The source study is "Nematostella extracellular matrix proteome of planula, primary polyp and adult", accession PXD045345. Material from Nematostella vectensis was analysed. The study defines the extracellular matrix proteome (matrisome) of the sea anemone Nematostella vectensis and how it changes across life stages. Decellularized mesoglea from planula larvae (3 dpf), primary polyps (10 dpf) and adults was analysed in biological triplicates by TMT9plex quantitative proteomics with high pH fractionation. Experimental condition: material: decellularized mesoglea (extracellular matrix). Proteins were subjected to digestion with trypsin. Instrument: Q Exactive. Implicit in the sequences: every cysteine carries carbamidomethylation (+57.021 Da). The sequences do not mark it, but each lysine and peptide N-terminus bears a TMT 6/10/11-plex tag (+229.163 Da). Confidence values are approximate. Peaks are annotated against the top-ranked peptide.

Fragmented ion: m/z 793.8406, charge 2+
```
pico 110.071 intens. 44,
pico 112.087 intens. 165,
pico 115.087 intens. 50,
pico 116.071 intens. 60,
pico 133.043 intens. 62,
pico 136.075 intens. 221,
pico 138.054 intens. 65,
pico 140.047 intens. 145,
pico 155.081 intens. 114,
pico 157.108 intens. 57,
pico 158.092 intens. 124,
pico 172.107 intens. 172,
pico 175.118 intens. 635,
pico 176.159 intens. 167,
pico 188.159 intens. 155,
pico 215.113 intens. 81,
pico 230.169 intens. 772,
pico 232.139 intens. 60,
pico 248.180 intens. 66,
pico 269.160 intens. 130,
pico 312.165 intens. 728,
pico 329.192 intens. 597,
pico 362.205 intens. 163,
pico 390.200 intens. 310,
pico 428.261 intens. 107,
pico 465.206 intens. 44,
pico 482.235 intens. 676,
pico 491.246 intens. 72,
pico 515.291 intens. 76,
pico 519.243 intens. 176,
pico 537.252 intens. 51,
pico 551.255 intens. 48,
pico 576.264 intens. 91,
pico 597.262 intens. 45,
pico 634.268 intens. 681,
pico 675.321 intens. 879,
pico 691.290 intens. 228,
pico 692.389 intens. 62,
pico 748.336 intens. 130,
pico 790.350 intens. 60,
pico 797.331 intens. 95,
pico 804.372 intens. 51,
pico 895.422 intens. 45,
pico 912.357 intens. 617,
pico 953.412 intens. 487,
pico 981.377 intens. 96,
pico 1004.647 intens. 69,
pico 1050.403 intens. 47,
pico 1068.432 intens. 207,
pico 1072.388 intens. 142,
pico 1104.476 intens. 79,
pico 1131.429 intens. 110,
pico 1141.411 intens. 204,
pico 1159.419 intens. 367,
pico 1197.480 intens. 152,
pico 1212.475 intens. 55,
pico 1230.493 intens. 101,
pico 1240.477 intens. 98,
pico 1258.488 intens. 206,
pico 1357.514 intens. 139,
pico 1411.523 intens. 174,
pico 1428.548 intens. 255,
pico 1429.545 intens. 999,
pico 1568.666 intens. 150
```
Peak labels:
- y1, 175.12
- y2, 232.14
- y3, 329.19
- y4, 428.26
- y5, 515.29
- y6, 675.32
- y7, 790.35
- y8, 953.41
- y9, 1068.43
- y10, 1197.48
- b1, 390.20
- b2, 519.24
- b3, 634.27
- b4, 797.33
- b5, 912.36
- b6, 1072.39
- b7, 1159.42
- b8, 1258.49
- y1-H2O, 157.11
- y1-NH3, 158.09
- y2-NH3, 215.11
- y3-NH3, 312.17
- b7-H2O, 1141.41
- b8-H2O, 1240.48
- a1, 362.21
- a2, 491.25
- a7, 1131.43
- a8, 1230.49
- internal-PG, 155.08
- immonium R-NH3, 112.09
- immonium C(cam), 133.04
- immonium Y, 136.08
- cleaved tag, 230.17
Assignment: CEDYDCSVPGR (very high)
Modifications: only the fixed ones
Precursor mass error: -2.4 ppm
Share of listed intensity explained: 66%
Backbone bonds with an ion: 10 of 10
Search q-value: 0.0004
Source protein: Chitin-binding type-2 domain-containing protein (NEMVEDRAFT_v1g180912, A7RQV4)
Location: 142-152
Measured neutral mass: 1585.667 Da